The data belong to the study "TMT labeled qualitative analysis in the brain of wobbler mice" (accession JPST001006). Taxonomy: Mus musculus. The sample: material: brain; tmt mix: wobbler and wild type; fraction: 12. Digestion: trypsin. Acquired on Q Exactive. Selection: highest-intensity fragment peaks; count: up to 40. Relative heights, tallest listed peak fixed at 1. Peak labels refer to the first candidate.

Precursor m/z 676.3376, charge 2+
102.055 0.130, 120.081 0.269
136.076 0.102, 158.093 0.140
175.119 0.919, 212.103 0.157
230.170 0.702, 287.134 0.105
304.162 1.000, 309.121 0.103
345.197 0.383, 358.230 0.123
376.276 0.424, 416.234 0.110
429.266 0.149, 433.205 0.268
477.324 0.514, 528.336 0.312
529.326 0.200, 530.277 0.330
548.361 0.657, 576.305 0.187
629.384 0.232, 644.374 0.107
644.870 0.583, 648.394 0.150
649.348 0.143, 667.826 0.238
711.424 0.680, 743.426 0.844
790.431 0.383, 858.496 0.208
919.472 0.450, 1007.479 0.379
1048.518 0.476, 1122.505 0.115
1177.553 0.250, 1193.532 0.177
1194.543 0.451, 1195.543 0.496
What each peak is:
175.119,y1
304.162,y2
433.205,y3
1007.479,y8
345.197,b1
416.234,b2
530.277,b3
790.431,b5
919.472,b6
1048.518,b7
1177.553,b8
158.093,y1-17
287.134,y2-17
667.826,parent-17^2
102.055,imm. E
120.081,imm. F
230.170,whole tag
Possible identities:
1) [TMT6plex]-DANFLEEER, 99%
PTMs: a TMT 6/10/11-plex tag on the N-terminus
Molecular formula: C55[13C]4H91N14[15N]O21
Calculated mass: 1350.6618 Da
Precursor mass error: -0.9 ppm
Cleavages seen: 7 of 8
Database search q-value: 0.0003
From protein: SH3 and multiple ankyrin repeat domains protein 1 (Shank1, D3YZU1)
Protein positions: 128-136
Species: Mus musculus
Stretches of unproven order: F4-L5